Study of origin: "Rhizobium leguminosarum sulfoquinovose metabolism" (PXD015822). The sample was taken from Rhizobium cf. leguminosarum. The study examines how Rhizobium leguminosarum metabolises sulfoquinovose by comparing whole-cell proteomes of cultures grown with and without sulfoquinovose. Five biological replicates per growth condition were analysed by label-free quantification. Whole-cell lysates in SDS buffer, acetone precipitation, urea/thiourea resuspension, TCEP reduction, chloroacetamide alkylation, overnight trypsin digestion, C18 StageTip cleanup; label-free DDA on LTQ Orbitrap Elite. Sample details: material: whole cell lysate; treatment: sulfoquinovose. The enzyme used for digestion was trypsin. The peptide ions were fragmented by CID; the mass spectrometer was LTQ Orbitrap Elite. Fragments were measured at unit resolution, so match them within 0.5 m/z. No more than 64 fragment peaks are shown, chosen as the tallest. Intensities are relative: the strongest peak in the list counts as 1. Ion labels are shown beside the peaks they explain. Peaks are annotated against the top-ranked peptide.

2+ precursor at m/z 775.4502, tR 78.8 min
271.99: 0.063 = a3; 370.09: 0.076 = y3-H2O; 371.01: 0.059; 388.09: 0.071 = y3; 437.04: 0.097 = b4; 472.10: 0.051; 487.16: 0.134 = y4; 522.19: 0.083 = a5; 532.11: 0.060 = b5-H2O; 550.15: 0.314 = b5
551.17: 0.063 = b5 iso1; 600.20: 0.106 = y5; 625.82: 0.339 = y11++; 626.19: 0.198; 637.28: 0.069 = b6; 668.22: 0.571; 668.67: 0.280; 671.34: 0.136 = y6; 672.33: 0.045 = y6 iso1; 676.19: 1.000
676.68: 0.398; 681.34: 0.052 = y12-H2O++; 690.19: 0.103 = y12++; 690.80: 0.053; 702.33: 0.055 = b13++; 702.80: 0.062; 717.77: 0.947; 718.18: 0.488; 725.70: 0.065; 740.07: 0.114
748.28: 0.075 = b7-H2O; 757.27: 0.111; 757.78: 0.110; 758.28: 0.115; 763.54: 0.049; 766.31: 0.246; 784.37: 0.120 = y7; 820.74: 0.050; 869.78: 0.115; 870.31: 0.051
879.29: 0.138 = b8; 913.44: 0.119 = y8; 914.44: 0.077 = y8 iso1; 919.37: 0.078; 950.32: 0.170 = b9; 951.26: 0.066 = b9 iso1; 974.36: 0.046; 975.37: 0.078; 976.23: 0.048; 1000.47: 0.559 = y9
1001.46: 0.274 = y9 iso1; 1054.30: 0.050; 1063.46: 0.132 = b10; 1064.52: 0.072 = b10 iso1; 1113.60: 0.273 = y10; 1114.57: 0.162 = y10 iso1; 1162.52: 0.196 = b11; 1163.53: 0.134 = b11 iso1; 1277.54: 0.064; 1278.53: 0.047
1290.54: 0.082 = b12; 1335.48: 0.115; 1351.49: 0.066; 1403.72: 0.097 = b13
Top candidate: GLEHLSELALVQLK
ID confidence: 0.99
Mods: none
Precursor mass error: -1.1 ppm
Explained intensity: 45%